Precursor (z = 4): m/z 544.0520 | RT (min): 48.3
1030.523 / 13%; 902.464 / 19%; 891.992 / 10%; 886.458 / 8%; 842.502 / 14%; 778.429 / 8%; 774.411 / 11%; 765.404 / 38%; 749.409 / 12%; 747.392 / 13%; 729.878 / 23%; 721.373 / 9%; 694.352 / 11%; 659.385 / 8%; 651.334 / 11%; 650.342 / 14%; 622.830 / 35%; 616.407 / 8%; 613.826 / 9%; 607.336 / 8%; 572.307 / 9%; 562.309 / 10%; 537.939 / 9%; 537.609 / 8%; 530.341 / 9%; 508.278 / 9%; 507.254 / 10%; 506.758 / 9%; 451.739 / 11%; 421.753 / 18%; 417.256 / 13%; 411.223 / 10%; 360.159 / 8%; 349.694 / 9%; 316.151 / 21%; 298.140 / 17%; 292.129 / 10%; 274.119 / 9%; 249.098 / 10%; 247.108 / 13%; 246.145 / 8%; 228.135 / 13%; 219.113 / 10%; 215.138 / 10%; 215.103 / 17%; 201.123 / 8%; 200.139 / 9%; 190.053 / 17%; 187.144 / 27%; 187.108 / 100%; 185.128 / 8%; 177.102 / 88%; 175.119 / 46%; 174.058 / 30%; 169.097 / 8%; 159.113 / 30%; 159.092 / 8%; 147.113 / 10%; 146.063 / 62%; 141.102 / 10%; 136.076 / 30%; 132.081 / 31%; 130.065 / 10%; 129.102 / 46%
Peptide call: [Carbamidomethyl]-FSVNLDVKHFSPEELKVK
ID confidence: long shot
Next best: n/a
Precursor neutral mass: 2172.179 Da
Assignments:
129.102  y1-H2O
147.113  y1
177.102  a1
274.119  b2-H2O
292.129  b2
421.753  y7^2
607.336  y10^2
613.826  b10-H2O^2
616.407  y5
622.830  b10^2
778.429  y13^2
842.502  y7
891.992  y15^2

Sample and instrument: organism=Homo sapiens. Sample details: material: lens fiber cells; extract: urea-insoluble fraction; lens region: cortex. Digestion protease: trypsin. Acquisition: HCD on Q Exactive.